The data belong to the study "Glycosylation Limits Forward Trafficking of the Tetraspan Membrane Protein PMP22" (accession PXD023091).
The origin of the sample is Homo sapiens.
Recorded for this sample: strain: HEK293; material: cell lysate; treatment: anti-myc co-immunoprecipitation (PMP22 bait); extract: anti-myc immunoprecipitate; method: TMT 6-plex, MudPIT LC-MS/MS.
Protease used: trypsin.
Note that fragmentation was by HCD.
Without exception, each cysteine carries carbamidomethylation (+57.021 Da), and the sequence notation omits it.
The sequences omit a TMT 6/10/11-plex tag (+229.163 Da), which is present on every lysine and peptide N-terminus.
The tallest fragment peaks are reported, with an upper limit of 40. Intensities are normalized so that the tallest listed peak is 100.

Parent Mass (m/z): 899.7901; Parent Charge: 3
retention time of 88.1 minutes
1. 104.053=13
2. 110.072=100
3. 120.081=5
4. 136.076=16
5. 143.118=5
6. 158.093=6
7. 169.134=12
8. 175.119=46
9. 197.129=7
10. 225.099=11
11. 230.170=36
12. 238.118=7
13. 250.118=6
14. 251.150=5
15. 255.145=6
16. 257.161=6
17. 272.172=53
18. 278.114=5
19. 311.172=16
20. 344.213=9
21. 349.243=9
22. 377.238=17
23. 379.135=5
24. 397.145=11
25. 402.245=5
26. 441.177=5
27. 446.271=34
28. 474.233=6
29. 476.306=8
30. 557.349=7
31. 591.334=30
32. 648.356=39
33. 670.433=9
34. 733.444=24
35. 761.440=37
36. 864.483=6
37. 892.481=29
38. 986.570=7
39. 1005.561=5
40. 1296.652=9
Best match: FVDGLMIHSGDPVNYYVDTAVR
How sure: 90%
Competing matches: none
Monoisotopic mass: 2696.3471 Da | Matched intensity: 83% | Taxon: Homo sapiens | Neutral mass: 2696.348 Da | Stretches of unproven order: H8-D11, P12-D18, T19-V21
Fragment annotation: 104.053: immonium M, 110.072: immonium H, 120.081: immonium F, 136.076: immonium Y, 158.093: y1-17, 169.134: int. PV-28, 175.119: y1, 197.129: int. PV, 225.099: int. HS, 230.170: cleaved tag, 250.118: int. NY-28, 251.150: int. IH, 257.161: y2-17, 278.114: int. NY, 311.172: int. PVN, 349.243: a1, 377.238: b1, 397.145: int. HSGD, 441.177: int. NYY, 446.271: y4, 474.233: int. PVNY, 476.306: b2, 591.334: b3, 648.356: b4, 733.444: a5, 761.440: b5, 864.483: a6, 892.481: b6, 1005.561: b7, 1296.652: y11